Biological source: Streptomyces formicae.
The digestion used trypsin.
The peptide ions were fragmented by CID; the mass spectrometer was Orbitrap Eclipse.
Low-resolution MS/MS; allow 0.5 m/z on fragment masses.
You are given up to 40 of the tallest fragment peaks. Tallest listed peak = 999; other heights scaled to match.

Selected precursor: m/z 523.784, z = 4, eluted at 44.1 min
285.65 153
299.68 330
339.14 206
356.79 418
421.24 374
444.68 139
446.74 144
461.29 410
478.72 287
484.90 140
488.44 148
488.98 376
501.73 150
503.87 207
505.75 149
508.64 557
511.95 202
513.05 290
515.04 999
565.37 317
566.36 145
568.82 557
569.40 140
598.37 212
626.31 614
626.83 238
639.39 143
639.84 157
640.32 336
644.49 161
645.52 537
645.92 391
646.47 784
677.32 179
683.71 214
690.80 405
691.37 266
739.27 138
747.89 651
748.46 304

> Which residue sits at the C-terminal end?
Arginine, written R.

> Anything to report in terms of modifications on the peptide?
Yes - a TMTpro tag on the N-terminus and a TMTpro tag on K12.

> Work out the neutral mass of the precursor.
(m/z − 1.00728) × 4 = 2091.107 Da.

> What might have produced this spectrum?
(tmtpro)-VGHNEDGWQASK(tmtpro)R, confident

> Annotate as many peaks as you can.
b3++ = 299.68; b4++ = 356.79; b5++ = 421.24; b2 = 461.29; b6++ = 478.72; y7++ = 568.82; b3 = 598.37; y8++ = 626.31; b12+++ = 640.32; y9++ = 690.80; y10++ = 747.89

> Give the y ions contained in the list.
y7, y8, y9 and y10.

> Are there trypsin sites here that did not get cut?
The peptide has 1, after K12.

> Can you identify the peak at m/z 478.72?
m/z 478.72 represents b6++, namely the first 6 residues (VGHNED), charge 2+.

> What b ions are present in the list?
b2, b3, b4, b5, b6 and b12.